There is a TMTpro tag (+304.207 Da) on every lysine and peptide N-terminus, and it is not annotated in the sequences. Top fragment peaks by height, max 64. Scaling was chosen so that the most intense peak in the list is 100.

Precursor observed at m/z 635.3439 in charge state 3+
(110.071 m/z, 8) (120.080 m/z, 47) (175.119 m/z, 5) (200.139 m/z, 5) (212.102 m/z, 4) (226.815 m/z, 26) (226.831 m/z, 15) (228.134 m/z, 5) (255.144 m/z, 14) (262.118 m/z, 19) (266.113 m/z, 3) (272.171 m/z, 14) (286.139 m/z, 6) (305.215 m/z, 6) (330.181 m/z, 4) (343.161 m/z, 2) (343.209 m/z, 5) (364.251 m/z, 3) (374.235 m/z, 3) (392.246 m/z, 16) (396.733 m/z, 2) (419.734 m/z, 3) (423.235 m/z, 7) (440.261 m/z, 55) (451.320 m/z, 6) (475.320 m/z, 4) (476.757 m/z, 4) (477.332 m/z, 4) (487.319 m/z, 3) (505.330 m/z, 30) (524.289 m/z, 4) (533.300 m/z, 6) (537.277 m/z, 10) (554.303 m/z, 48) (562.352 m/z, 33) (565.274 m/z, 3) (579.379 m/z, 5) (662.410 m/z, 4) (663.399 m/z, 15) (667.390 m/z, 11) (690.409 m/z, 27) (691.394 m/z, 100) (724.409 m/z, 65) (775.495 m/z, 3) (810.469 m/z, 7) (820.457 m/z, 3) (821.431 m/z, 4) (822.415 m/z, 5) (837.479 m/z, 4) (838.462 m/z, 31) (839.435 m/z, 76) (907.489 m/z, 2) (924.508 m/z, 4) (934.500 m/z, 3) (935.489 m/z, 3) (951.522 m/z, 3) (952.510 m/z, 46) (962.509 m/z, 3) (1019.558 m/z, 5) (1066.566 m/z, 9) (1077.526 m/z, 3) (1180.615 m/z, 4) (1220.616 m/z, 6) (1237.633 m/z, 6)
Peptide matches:
1) SLGQ[Deamidated]FNLDGINPAPR [confident]
Theoretical neutral mass: 1903.0124 Da | Matched intensity: 82% | Cleavages seen: 14 of 14 | Order taken from the database: none
Marked peaks:
(110.071 m/z, 8)(unassigned) (120.080 m/z, 47)(immonium F) (175.119 m/z, 5)(y1) (200.139 m/z, 5)(int. NL-CO) (212.102 m/z, 4)(int. NP) (226.815 m/z, 26)(unassigned) (226.831 m/z, 15)(unassigned) (228.134 m/z, 5)(int. NL) (255.144 m/z, 14)(y2-NH3) (262.118 m/z, 19)(int. FN) (266.113 m/z, 3)(unassigned) (272.171 m/z, 14)(y2) (286.139 m/z, 6)(int. LDG) (305.215 m/z, 6)(whole tag) (330.181 m/z, 4)(unassigned) (343.161 m/z, 2)(int. NLD) (343.209 m/z, 5)(y3) (364.251 m/z, 3)(a1) (374.235 m/z, 3)(unassigned) (392.246 m/z, 16)(b1) (396.733 m/z, 2)(unassigned) (419.734 m/z, 3)(unassigned) (423.235 m/z, 7)(y4-NH3) (440.261 m/z, 55)(y4) (451.320 m/z, 6)(unassigned) (475.320 m/z, 4)(unassigned) (476.757 m/z, 4)(unassigned) (477.332 m/z, 4)(a2) (487.319 m/z, 3)(b2-H2O) (505.330 m/z, 30)(b2) (524.289 m/z, 4)(unassigned) (533.300 m/z, 6)(unassigned) (537.277 m/z, 10)(y5-NH3) (554.303 m/z, 48)(y5) (562.352 m/z, 33)(b3) (565.274 m/z, 3)(unassigned) (579.379 m/z, 5)(unassigned) (662.410 m/z, 4)(unassigned) (663.399 m/z, 15)(a4) (667.390 m/z, 11)(y6) (690.409 m/z, 27)(unassigned) (691.394 m/z, 100)(b4) (724.409 m/z, 65)(y7) (775.495 m/z, 3)(unassigned) (810.469 m/z, 7)(a5) (820.457 m/z, 3)(b5-H2O) (821.431 m/z, 4)(b5-NH3) (822.415 m/z, 5)(y8-NH3) (837.479 m/z, 4)(unassigned) (838.462 m/z, 31)(b5) (839.435 m/z, 76)(y8) (907.489 m/z, 2)(unassigned) (924.508 m/z, 4)(a6) (934.500 m/z, 3)(b6-H2O) (935.489 m/z, 3)(unassigned) (951.522 m/z, 3)(unassigned) (952.510 m/z, 46)(b6) (962.509 m/z, 3)(unassigned) (1019.558 m/z, 5)(unassigned) (1066.566 m/z, 9)(y10) (1077.526 m/z, 3)(unassigned) (1180.615 m/z, 4)(b8) (1220.616 m/z, 6)(b9-NH3) (1237.633 m/z, 6)(b9)

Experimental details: Proteins were subjected to digestion with trypsin. The mass spectrometer used for acquisition was Orbitrap Fusion Lumos.